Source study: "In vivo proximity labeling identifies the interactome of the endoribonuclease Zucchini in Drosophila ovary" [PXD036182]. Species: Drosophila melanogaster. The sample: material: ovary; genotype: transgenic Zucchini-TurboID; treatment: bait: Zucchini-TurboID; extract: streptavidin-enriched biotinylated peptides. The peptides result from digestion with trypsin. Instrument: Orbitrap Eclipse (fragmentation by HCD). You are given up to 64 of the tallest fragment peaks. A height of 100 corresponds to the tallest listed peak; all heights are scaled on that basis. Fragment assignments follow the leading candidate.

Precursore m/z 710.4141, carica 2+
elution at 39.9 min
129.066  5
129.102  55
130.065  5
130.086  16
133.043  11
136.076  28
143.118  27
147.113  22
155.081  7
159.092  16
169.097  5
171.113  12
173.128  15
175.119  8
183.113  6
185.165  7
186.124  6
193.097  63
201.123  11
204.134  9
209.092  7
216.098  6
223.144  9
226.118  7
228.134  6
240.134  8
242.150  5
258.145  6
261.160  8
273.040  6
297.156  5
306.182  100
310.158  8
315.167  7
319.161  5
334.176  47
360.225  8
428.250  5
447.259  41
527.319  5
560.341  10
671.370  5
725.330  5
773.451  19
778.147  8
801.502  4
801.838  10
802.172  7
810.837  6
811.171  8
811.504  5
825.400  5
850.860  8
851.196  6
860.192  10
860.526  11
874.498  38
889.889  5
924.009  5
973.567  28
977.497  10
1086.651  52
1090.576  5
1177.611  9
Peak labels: y1 147.113; y2 204.134; y4 360.225; y6 560.341; y9 773.451; y10 874.498; y12 1086.651; b2 334.176; b3 447.259; b9 973.567; y1-H2O 129.102; y1-NH3 130.086; y2-H2O 186.124; a1 193.097; a2 306.182; int(VT-CO) 173.128; int(VT-H2O) 183.113; int(VT) 201.123; int(TGG) 216.098; int(VTG-H2O) 240.134; int(VTG) 258.145; int(VTGG) 315.167; immonium Y 136.076
Putative peptide: [Carbamidomethyl]-YILVTGGVISGVGK (70%)